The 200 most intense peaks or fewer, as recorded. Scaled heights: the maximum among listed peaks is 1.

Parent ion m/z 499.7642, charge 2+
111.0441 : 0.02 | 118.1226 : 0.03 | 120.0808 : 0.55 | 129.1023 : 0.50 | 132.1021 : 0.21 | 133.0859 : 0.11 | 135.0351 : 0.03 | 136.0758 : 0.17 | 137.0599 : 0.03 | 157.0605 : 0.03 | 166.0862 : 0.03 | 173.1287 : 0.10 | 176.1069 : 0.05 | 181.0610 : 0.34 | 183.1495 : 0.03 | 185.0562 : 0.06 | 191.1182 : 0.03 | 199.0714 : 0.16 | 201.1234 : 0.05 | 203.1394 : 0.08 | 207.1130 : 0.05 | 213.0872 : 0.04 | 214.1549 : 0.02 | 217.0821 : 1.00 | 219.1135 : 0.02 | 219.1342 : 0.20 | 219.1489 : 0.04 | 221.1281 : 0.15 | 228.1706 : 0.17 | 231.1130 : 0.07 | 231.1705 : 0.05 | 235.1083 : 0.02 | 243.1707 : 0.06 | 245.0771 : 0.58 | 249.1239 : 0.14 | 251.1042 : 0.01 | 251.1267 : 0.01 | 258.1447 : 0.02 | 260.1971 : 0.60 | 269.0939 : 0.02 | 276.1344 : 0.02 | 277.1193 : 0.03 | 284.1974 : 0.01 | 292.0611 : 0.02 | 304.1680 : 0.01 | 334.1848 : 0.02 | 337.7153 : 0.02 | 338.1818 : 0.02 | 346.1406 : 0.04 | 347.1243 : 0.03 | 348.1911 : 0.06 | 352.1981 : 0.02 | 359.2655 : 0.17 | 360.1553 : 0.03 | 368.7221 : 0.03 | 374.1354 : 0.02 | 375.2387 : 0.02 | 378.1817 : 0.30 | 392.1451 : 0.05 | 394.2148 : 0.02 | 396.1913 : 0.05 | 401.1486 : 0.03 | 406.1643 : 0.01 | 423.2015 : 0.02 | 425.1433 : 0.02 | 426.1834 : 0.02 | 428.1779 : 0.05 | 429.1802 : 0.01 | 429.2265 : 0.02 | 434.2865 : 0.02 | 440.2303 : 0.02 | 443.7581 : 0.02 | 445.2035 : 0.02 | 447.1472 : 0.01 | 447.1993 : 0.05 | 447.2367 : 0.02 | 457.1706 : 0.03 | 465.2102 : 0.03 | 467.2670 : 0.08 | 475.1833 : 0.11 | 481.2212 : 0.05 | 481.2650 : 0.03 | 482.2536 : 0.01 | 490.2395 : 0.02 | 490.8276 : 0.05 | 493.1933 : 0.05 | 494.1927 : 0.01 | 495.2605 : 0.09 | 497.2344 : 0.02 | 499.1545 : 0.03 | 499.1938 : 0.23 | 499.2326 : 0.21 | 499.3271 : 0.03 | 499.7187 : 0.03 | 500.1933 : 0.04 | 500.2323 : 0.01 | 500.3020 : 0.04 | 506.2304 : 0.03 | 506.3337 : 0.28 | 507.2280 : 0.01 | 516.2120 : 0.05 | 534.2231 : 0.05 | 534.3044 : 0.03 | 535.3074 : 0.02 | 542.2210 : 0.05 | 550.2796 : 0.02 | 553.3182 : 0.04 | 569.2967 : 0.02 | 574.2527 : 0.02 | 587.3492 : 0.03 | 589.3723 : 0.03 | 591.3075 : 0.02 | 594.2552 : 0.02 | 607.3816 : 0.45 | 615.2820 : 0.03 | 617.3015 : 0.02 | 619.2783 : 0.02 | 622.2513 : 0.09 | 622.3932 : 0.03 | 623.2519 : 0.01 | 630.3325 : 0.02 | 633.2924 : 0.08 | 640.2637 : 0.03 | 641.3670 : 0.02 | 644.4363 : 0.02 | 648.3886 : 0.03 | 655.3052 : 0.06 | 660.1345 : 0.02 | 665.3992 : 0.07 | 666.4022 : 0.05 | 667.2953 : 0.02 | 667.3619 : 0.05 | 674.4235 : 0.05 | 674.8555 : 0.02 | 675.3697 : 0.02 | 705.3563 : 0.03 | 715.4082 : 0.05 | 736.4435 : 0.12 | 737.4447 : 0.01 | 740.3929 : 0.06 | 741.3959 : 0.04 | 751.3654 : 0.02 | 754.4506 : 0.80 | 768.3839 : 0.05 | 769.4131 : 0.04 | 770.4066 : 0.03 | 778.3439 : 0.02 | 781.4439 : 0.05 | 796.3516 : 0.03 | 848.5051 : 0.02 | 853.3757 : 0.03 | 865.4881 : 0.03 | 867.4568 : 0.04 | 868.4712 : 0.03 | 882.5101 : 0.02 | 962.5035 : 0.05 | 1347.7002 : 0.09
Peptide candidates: {"DEFTFVKL": "near certain, 99%"}
Molecular formula: C48H71N9O14 | Error: +1.8 ppm | Matched intensity: 53% | Bond coverage: 6 of 7 | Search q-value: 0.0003 | Organism: Homo sapiens | Precursor neutral mass: 997.514 Da | Stretches of unproven order: D1-E2
Fragment annotation: 120.0808 F immonium, 132.1021 y1, 217.0821 a2, 221.1281 internal FT-28, 228.1706 internal VK, 231.1130 internal FT-18, 243.1707 y2-17, 245.0771 b2, 249.1239 internal FT, 260.1971 y2, 277.1193 internal EF, 348.1911 internal TFV, 359.2655 y3, 368.7221 y6-18(2+), 374.1354 b3-18, 375.2387 internal FVK, 378.1817 internal FTF-18, 392.1451 b3, 396.1913 internal FTF, 475.1833 b4-18, 493.1933 b4, 494.1927 b4 13C, 495.2605 internal FTFV, 506.3337 y4, 589.3723 y5-18, 607.3816 y5, 622.2513 b5-18, 623.2519 b5-18 13C, 640.2637 b5, 736.4435 y6-18, 737.4447 y6-18 13C, 754.4506 y6, 865.4881 y7-18

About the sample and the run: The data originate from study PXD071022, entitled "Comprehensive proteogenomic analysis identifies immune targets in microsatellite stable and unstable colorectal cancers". Species: Homo sapiens. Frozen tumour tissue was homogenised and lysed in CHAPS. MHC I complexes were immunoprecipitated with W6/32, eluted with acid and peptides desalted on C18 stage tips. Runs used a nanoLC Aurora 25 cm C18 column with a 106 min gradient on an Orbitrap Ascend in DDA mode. Conditions of this sample: material: primary tumor tissue (rectum); clinical group: rectum adenocarcinoma; extract: HLA class I peptides (W6/32 immunoprecipitation). No protease digestion was performed before the peptides were measured. Spectra from Orbitrap Ascend.